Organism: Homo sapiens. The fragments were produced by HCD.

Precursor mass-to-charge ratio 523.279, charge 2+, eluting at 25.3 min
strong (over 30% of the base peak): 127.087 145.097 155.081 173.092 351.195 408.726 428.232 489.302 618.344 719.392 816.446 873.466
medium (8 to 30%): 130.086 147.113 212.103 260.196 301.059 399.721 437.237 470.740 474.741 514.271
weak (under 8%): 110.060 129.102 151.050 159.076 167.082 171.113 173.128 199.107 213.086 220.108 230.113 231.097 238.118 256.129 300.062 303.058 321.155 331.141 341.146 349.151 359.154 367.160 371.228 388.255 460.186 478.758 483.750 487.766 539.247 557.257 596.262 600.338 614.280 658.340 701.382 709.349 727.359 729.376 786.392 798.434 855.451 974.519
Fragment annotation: 129.102 is y1-H2O, 130.086 is y1-NH3, 145.097 is a2, 147.113 is y1, 155.081 is b2-H2O, 159.076 is int TG, 171.113 is int PT-CO, 173.092 is b2, 199.107 is int PT, 212.103 is b3-H2O, 213.086 is int TE-H2O, 230.113 is b3, 231.097 is int TE, 238.118 is int TGP-H2O, 256.129 is int TGP, 260.196 is y2, 341.146 is int ETQ-H2O, 351.195 is y6-H2O²⁺, 359.154 is int ETQ, 371.228 is y3-NH3, 388.255 is y3, 399.721 is y7-H2O²⁺, 408.726 is y7²⁺, 428.232 is y8-H2O²⁺, 437.237 is y8²⁺, 478.758 is y9-H2O²⁺, 487.766 is y9²⁺, 489.302 is y4, 514.271 is precursor-H2O²⁺, 539.247 is b6-H2O, 557.257 is b6, 600.338 is y5-H2O, 618.344 is y5, 701.382 is y6-H2O, 719.392 is y6, 798.434 is y7-H2O, 816.446 is y7, 855.451 is y8-H2O, 873.466 is y8, 974.519 is y9
Peptide: ATGPTETQIK
Conf.: very high, 99%
Alternative assignments: n/a
Chemical formula: C44H76N12O17; Calculated mass: 1044.5451 Da; Intensity explained: 85%; Cleavages seen: 9 of 9; From protein: Protein Z-dependent protease inhibitor (SERPINA10, Q9UK55); Residues the ladder does not order: none